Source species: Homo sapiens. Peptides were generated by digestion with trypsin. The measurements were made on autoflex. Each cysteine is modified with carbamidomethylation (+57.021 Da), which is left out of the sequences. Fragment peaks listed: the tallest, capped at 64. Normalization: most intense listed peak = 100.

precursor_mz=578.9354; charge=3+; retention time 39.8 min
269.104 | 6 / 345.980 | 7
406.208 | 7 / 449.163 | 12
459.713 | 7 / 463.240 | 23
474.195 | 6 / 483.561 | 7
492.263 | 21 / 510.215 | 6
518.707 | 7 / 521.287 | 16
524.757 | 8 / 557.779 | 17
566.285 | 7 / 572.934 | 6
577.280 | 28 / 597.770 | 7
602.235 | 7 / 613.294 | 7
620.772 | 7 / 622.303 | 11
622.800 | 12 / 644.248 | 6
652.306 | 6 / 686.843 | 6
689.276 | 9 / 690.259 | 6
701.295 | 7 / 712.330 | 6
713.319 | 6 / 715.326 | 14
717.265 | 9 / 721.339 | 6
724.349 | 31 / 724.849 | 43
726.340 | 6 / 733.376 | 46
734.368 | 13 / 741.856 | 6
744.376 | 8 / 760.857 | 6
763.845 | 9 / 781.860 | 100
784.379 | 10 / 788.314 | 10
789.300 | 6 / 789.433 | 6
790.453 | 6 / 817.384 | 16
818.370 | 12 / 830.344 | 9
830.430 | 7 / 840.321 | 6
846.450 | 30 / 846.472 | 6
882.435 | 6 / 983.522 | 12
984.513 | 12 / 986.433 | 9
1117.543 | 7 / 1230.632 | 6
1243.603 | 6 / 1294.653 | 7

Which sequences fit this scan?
{"TADGFEMHIGVNHLGH": "99%"}

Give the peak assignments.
[(781.860, "y14^2"), (733.376, "y7"), (724.849, "y13^2 13C"), (724.349, "y13^2"), (846.450, "y8"), (577.280, "y5"), (463.240, "y4"), (492.263, "y9^2"), (557.779, "y10^2"), (817.384, "y15^2"), (983.522, "y9"), (622.800, "y11^2 13C"), (622.303, "y11^2"), (613.294, "y11-18^2"), (1243.603, "y11"), (572.934, "precursor-18^3"), (686.843, "y12-18^2"), (474.195, "b5-18")]

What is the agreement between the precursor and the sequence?
The error is -5.8 ppm, given a calculated m/z of 578.9387.

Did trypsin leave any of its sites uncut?
Missed cleavages: none.